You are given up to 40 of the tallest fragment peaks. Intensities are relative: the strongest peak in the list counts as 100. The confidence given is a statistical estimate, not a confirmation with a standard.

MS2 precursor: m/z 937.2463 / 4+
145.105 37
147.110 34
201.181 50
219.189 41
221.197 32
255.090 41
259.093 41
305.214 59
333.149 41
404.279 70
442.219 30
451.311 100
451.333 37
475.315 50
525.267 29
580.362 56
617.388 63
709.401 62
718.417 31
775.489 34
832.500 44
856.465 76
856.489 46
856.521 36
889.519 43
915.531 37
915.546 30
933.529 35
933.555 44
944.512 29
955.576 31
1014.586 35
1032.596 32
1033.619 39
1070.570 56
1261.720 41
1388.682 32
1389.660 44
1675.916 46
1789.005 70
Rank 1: (+304.21)-VAAATGGTVQTSVNNIIDEVLGTC(+57.02)DVFEEK(+304.21), 90%
PTMs: an iTRAQ 8-plex tag on the N-terminus, carbamidomethylation on C24 and an iTRAQ 8-plex tag on K30; Mass error: +5.9 ppm; Bonds covered: 14 of 29; Protein match: T-complex protein 1 subunit eta (Ahy_B07g088363, A0A444YEC9); Protein's organism: Arachis hypogaea; Measured neutral mass: 3744.956 Da; Stretches of unproven order: T5-T8, Q10-T11, S12-N15, I17-L21, G22-C24, D25-V26
Labelled peaks: 451.311 is y1; 856.465 is y4; 404.279 is b1; 1789.005 is b16; 617.388 is b4; 709.401 is y3; 305.214 is tag ion; 1070.570 is y6; 580.362 is y2; 475.315 is b2; 1675.916 is b15; 259.093 is internal-EE; 1261.720 is b11; 915.531 is b8-18; 1014.586 is b9-18; 933.529 is b8; 1388.682 is y9; 1032.596 is b9

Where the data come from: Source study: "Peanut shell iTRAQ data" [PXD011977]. Organism: Arachis hypogaea. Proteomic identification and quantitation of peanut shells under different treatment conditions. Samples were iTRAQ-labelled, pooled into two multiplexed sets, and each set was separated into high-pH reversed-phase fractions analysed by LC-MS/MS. Sample details: run type: fraction series; material: shell; extract: high-pH reversed-phase peptide fraction; itraq channels: mixed treatment conditions. For digestion, trypsin was used. Measurements were performed with TripleTOF 5600 as the instrument.